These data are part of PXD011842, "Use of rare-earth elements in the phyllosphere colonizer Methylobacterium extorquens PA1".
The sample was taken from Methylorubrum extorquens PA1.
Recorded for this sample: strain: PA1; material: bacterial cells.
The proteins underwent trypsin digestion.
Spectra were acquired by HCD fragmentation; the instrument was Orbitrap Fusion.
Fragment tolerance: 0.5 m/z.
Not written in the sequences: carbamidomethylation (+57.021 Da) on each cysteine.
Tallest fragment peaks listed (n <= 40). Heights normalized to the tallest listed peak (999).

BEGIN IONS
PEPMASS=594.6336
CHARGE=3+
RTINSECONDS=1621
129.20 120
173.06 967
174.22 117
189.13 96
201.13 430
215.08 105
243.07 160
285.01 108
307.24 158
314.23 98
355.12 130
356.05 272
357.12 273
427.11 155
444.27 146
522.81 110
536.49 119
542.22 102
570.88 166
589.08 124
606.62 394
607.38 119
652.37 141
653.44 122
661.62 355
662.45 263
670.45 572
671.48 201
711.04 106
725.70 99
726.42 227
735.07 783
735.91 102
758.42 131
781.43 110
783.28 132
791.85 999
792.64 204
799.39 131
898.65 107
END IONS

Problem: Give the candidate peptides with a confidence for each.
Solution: SLIEQAGGKVEPEHCK [99%]

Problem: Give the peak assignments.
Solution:
129.20	y1-H2O
173.06	a2
201.13	b2
307.24	y2
314.23	b3
444.27	y3
542.22	y9(2+)
570.88	y10(2+)
606.62	y11(2+)
652.37	y5-H2O
670.45	y12(2+) or y5
735.07	y13(2+)
781.43	y6-H2O
791.85	y14(2+)
799.39	y6

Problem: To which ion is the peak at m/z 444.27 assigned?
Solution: Ion y3 is the peak at m/z 444.27: the last 3 residues (HCK), charge 1+.

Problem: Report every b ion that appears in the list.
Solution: b2 and b3.

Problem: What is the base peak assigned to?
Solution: The signal at m/z 791.85 corresponds to y14(2+), namely the last 14 residues (IEQAGGKVEPEHCK), charge 2+.